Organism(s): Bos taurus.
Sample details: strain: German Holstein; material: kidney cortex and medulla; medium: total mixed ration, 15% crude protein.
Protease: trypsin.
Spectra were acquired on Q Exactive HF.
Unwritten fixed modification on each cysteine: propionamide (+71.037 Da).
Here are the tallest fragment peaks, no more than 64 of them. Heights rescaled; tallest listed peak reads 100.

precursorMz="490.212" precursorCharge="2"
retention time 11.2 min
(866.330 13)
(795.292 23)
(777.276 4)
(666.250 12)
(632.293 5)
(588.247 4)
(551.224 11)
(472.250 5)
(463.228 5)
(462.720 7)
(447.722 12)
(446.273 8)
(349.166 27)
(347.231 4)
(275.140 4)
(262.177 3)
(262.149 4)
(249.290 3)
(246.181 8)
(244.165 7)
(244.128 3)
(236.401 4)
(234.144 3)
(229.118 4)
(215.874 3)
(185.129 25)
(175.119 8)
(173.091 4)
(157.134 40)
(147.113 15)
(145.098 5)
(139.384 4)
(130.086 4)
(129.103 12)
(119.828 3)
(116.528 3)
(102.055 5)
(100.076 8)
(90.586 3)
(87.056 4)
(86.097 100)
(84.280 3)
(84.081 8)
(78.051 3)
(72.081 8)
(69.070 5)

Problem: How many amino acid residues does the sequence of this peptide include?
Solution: Number of residues: 8.

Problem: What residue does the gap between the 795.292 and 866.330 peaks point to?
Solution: For a gap of 71.038, the match is alanine (A), with residue mass 71.037.

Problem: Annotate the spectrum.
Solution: 86.097 [imm L/I], 157.134 [a2], 349.166 [y2], 185.129 [b2], 795.292 [y6], 866.330 [y7], 666.250 [y5], 551.224 [y4], 175.119 [y1], 102.055 [imm E], 777.276 [y6-H2O]

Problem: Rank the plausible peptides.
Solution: IAEDSDCR
Estimated probability: 0.99

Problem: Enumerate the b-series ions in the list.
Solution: b2.